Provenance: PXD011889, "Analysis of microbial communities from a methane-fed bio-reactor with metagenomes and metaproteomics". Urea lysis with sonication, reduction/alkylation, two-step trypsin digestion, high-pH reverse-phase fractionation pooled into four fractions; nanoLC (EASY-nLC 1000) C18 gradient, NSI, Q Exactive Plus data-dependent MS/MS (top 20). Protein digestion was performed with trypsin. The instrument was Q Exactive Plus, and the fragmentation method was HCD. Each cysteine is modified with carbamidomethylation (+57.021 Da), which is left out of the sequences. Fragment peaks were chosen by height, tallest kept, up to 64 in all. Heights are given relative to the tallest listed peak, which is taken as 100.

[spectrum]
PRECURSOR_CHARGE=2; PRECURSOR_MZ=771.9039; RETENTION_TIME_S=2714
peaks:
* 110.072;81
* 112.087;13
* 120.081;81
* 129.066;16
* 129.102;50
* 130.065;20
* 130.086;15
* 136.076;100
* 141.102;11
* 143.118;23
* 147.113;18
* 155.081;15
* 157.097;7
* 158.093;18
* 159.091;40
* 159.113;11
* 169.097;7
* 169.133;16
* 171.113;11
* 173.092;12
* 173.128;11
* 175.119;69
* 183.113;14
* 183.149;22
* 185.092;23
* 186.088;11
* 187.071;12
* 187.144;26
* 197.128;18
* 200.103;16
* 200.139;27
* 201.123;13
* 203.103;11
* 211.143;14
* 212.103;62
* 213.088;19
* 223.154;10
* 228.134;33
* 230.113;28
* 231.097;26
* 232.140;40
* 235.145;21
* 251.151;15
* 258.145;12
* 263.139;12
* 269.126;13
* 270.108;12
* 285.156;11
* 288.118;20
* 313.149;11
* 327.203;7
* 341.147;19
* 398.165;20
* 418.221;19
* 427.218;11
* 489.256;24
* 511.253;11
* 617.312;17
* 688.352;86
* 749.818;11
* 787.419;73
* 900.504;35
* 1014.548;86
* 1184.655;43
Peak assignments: y1 +R at 175.12, y2 +G at 232.14, y3 +W at 418.22, y4 +A at 489.26, y5 +Q at 617.31, y6 +A at 688.35, y7 +V at 787.42, y8 +L at 900.50, y9 +N at 1014.55, y11 +GI at 1184.66, b2 +GA at 129.07, b3 +T at 230.11, y1-NH3 at 158.09, b3-H2O at 212.10, b4-H2O at 341.15, b5-H2O at 398.17, b6-H2O at 511.25, int GI-CO at 143.12, int AT-H2O at 155.08, int GI at 171.11, int AT at 173.09, int EG at 187.07, int AQ at 200.10, int IN-CO at 200.14, int TE-CO at 203.10, int TE-H2O at 213.09, int IN at 228.13, int TE at 231.10, int TEG-H2O at 270.11, int GIN at 285.16, int TEG at 288.12, int NLV at 327.20, R-NH3 immonium at 112.09, W immonium at 159.09
Proposed peptides: {"GATEGINLVAQAWGR": 0.99}
Molecular formula: C67H107N21O21
Precursor error: -1.2 ppm
Matched intensity: 59%
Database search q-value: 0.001
Source protein: Cysteine desulfurase (LMG27198_24450, A0A9W6GV16)
Location: 439-453
Order not shown by the fragments: G1-A2, G5-I6